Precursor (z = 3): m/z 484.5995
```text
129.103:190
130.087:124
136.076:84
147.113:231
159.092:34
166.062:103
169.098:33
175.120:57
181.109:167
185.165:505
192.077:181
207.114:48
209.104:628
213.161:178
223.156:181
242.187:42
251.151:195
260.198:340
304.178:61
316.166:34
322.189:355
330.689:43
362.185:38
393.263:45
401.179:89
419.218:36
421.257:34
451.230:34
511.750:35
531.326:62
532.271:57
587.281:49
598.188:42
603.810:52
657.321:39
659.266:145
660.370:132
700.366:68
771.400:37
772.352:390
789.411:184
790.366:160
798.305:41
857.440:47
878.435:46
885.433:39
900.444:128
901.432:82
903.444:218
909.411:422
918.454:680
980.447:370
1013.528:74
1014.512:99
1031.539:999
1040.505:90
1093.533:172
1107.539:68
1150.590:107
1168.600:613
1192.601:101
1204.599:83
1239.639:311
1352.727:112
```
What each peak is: 147.113 -> y1+, 260.198 -> y2+, 531.326 -> y4+, 660.370 -> y5+, 330.689 -> y5++, 789.411 -> y6+, 918.454 -> y7+, 1031.539 -> y8+, 1168.600 -> y9+, 1239.639 -> y10+, 1352.727 -> y11+, 213.161 -> b2+, 421.257 -> b4+, 1192.601 -> b10+, 129.103 -> y1-H2O+, 130.087 -> y1-NH3+, 242.187 -> y2-H2O+, 771.400 -> y6-H2O+, 900.444 -> y7-H2O+, 901.432 -> y7-NH3+, 1013.528 -> y8-H2O+, 1014.512 -> y8-NH3+, 1150.590 -> y9-H2O+, 185.165 -> a2+, 393.263 -> a4+, 181.109 -> int AH-CO, 209.104 -> int AH, 223.156 -> int HL-CO, 251.151 -> int HL, 322.189 -> int LAH, 401.179 -> int ERD, 451.230 -> int AHLE
Sequence: VLAHLEEERDLK - secure, 99%
Modified residues: none | Precursor mass error: -0.9 ppm | Explained intensity: 68% | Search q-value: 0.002 | Neutral mass: 1450.777 Da | Order not fixed by the main ion series: R9-D10

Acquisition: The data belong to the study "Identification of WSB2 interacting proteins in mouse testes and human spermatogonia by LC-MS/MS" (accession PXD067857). The study covers Homo sapiens and Mus musculus. Cleavage enzyme: trypsin. Analysis was carried out on Orbitrap Fusion Lumos. Multiply charged fragments may be listed at their singly charged m/z, since the data were charge-deconvoluted.